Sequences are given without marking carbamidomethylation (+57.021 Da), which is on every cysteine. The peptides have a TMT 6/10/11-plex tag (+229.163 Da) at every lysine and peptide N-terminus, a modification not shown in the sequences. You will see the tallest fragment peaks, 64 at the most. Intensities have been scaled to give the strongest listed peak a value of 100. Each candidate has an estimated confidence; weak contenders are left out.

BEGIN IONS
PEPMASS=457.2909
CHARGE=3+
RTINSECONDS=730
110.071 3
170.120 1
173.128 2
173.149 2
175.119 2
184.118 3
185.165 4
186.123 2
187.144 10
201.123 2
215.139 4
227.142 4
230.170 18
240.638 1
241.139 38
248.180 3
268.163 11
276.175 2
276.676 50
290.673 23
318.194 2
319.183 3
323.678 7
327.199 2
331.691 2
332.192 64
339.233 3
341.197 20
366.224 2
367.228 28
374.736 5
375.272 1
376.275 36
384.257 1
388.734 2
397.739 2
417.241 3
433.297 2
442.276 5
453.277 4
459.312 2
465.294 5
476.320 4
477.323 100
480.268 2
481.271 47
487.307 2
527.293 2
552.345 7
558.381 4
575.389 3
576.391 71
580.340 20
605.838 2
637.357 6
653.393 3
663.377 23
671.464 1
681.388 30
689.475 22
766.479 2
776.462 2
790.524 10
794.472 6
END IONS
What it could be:
  HNVTIVTK, probability 99%
Intensity explained: 81%; Protein: Coatomer subunit alpha (CTHT_0049000, G0SB59); Protein positions: 516-523; Species: Chaetomium thermophilum; Observed mass: 1368.851 Da; Order not fixed by the main ion series: none
Assignments:
y(2): 477.32
y(3): 576.39
b(4)-H2O^2: 332.19
b(2): 481.27
b(2)^2: 241.14
y(1): 376.28
b(4): 681.39
b(1): 367.23
b(4)-H2O: 663.38
b(3)^2: 290.67
y(4): 689.48
b(3): 580.34
b(4)^2: 341.20
intact tag: 230.17
int. TI-CO: 187.14
y(5): 790.52
a(3): 552.35
b(5): 794.47
a(2): 453.28
int. TI: 215.14
y(3)-H2O: 558.38
a(1): 339.23
a(4): 653.39
imm. H: 110.07
b(1)^2: 184.12
b(5)-H2O: 776.46
int. VT: 201.12
b(5)^2: 397.74
y(2)-H2O: 459.31
a(5): 766.48
b(5)-H2O^2: 388.73
int. VT-CO: 173.13
y(4)-H2O: 671.46

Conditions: The sample derives from Thermochaetoides thermophila. The enzyme used for digestion was trypsin. Instrument = Q Exactive Plus; fragmentation = HCD.